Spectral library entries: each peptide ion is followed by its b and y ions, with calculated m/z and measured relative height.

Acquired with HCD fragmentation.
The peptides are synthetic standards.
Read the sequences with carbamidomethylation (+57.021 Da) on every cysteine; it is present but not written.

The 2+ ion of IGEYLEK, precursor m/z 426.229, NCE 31
147.113,18% <y_1>
171.113,10% <b_2>
276.155,11% <y_2>
300.155,4% <b_3>
341.176,1% <y_5++>
389.239,8% <y_3>
463.219,5% <b_4>
552.303,12% <y_4>
576.303,1% <b_5>
681.345,14% <y_5>
705.345,1% <b_6>
738.367,100% <y_6>

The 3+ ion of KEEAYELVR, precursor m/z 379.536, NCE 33
175.119,100% <y_1>
194.139,3% <y_3++>
258.145,18% <b_2>
274.187,61% <y_2>
387.187,11% <b_3>
387.271,99% <y_3>
458.225,34% <b_4>
516.314,56% <y_4>
621.288,13% <b_5>
679.377,3% <y_5>
750.330,2% <b_6>

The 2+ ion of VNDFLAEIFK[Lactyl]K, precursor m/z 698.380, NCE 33
147.113,30% <y_1>
214.119,42% <b_2>
329.146,78% <b_3>
347.229,56% <y_2>
476.214,8% <b_4>
494.297,54% <y_3>
607.381,34% <y_4>
660.335,11% <b_6>
736.424,33% <y_5>
807.461,100% <y_6>
920.545,60% <y_7>
1067.614,24% <y_8>
1182.641,36% <y_9>
1296.683,13% <y_10>

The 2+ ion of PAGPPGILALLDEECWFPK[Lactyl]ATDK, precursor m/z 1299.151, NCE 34
147.113,5% <y_1>
169.097,4% <b_2>
226.119,15% <b_3>
262.140,7% <y_2>
323.171,10% <b_4>
363.187,11% <y_3>
420.224,4% <b_5>
434.225,20% <y_4>
477.246,19% <b_6>
590.330,24% <b_7>
634.341,6% <y_5>
703.414,11% <b_8>
731.393,100% <y_6>
774.451,11% <b_9>
878.462,21% <y_7>
887.535,6% <b_10>
1064.541,5% <y_8>
1115.646,2% <b_12>
1215.106,4% <y_21++>

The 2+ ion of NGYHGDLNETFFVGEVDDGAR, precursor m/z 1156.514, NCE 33
175.119,20% <y_1>
303.178,100% <y_3>
418.204,46% <y_4>
533.231,12% <y_5>
632.300,16% <y_6>
761.342,5% <y_7>
818.364,48% <y_8>
917.432,26% <y_9>
989.451,21% <y_18++>
1064.501,30% <y_10>
1211.569,22% <y_11>
1312.617,29% <y_12>
1441.659,14% <y_13>
1555.702,26% <y_14>
1668.786,11% <y_15>
1783.813,11% <y_16>
1840.835,20% <y_17>

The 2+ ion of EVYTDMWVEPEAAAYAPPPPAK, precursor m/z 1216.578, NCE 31
147.113,9% <y_1>
218.150,1% <y_2>
229.118,12% <b_2>
315.203,5% <y_3>
392.182,3% <b_3>
412.255,25% <y_4>
509.308,11% <y_5>
606.361,100% <y_6>
608.256,9% <b_5>
640.338,2% <y_13++>
677.398,7% <y_7>
739.297,9% <b_6>
840.461,1% <y_8>
911.499,5% <y_9>
925.376,22% <b_7>
982.536,2% <y_10>
1024.444,8% <b_8>
1053.573,3% <y_11>
1152.056,5% <y_21++>
1153.487,5% <b_9>
1182.615,1% <y_12>
1279.668,49% <y_13>
1408.711,31% <y_14>
1507.779,13% <y_15>
1592.694,1% <b_14>
1693.858,1% <y_16>
1824.899,1% <y_17>

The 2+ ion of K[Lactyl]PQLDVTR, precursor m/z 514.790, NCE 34
175.119,38% <y_1>
276.167,7% <y_2>
298.176,16% <b_2>
366.206,1% <y_6++>
375.235,23% <y_3>
377.211,1% <b_6++>
414.732,58% <y_7++>
426.235,11% <b_3>
490.262,21% <y_4>
539.319,2% <b_4>
603.346,41% <y_5>
654.346,3% <b_5>
731.405,51% <y_6>
753.414,5% <b_6>
828.457,100% <y_7>

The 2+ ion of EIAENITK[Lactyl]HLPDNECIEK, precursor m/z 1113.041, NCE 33
147.113,39% <y_1>
243.134,59% <b_2>
276.155,46% <y_2>
314.171,19% <b_3>
389.239,43% <y_3>
557.257,45% <b_5>
670.341,26% <b_6>
971.504,27% <b_8>
1108.563,100% <b_9>
1221.647,95% <b_10>

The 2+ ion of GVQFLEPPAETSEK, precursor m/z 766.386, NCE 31
147.113,26% <y_1>
157.097,46% <b_2>
276.155,5% <y_2>
285.156,39% <b_3>
363.187,4% <y_3>
381.187,1% <y_7++>
429.714,5% <y_8++>
432.224,11% <b_4>
464.235,10% <y_4>
494.235,3% <y_9++>
545.308,5% <b_5>
593.278,5% <y_5>
664.315,2% <y_6>
674.351,14% <b_6>
688.341,1% <y_12++>
761.368,10% <y_7>
771.404,2% <b_7>
858.420,100% <y_8>
868.456,1% <b_8>
987.463,16% <y_9>
1100.547,7% <y_10>
1247.615,8% <y_11>